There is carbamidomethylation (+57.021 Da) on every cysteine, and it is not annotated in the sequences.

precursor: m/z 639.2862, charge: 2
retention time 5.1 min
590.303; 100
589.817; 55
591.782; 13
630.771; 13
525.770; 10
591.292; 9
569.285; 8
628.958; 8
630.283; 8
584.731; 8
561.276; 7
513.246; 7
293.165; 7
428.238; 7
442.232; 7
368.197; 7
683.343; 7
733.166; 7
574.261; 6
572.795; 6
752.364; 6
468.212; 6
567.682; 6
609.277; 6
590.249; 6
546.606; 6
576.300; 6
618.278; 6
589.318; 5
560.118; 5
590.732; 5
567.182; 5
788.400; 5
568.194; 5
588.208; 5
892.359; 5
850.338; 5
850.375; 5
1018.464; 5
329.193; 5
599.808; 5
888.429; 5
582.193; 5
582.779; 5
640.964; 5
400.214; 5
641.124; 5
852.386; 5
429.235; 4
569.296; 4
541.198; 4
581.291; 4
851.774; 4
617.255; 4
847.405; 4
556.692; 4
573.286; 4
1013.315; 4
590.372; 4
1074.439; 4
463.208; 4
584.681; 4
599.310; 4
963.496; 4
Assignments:
y3+: 329.19
b3+: 428.24
precursor-H3PO4++: 590.30
precursor-H2O++: 630.28
precursor-NH3++: 630.77
y7+: 683.34
y8-H3PO4+: 752.36
y8+: 850.34
b7+: 892.36
Sequences that fit: {"RRDS[Phospho]PAEGGPR": 0.90}
Modified residues: phosphorylation on S4
Formula: C47H81N20O20P
Monoisotopic mass: 1276.5674 Da
Error: -7.4 ppm
Share of listed intensity explained: 30%
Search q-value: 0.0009
From protein: Putative E3 ubiquitin-protein ligase UNKL (UNKL, Q9H9P5)
Position in protein: 341-351
Organism: Homo sapiens
Neutral mass: 1276.558 Da
Stretches of unproven order: R1-D3, P5-E7, G9-R11

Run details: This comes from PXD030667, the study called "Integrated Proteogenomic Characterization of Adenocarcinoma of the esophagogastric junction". Organism(s): Homo sapiens. The digest was prepared with trypsin. Mass spectrometer used: autoflex.